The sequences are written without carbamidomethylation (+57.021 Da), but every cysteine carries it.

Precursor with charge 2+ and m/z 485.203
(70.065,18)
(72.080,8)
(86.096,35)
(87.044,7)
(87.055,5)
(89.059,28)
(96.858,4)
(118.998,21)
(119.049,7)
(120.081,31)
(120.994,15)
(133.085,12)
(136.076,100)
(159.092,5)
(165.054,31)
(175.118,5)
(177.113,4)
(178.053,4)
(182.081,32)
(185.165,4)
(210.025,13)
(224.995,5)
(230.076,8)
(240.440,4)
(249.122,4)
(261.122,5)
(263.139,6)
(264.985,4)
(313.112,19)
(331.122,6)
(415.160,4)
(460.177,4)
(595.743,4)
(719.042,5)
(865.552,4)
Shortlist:
* DNTFFYY (0.75)
Neutral mass: 968.391 Da
Interpreted peaks:
(70.065,18) (unknown)
(72.080,8) (unknown)
(86.096,35) (unknown)
(87.044,7) (unknown)
(87.055,5) (imm. N)
(89.059,28) (unknown)
(96.858,4) (unknown)
(118.998,21) (unknown)
(119.049,7) (unknown)
(120.081,31) (imm. F)
(120.994,15) (unknown)
(133.085,12) (unknown)
(136.076,100) (imm. Y)
(159.092,5) (unknown)
(165.054,31) (unknown)
(175.118,5) (unknown)
(177.113,4) (unknown)
(178.053,4) (unknown)
(182.081,32) (y1)
(185.165,4) (unknown)
(210.025,13) (unknown)
(224.995,5) (unknown)
(230.076,8) (b2)
(240.440,4) (unknown)
(249.122,4) (internal-TF)
(261.122,5) (unknown)
(263.139,6) (unknown)
(264.985,4) (unknown)
(313.112,19) (b3-H2O)
(331.122,6) (b3)
(415.160,4) (unknown)
(460.177,4) (b4-H2O)
(595.743,4) (unknown)
(719.042,5) (unknown)
(865.552,4) (unknown)

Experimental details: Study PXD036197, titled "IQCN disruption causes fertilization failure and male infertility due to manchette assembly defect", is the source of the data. The sample comes from Mus musculus. Sample conditions: strain: C57BL/6J; material: testis; time: 8 weeks of age; extract: calmodulin immunoprecipitation eluate. Protein digestion was performed with trypsin. Instrument for these spectra: Q Exactive HF. These are deconvoluted peaks, so an ion of higher charge, the precursor included, can appear at its 1+ m/z.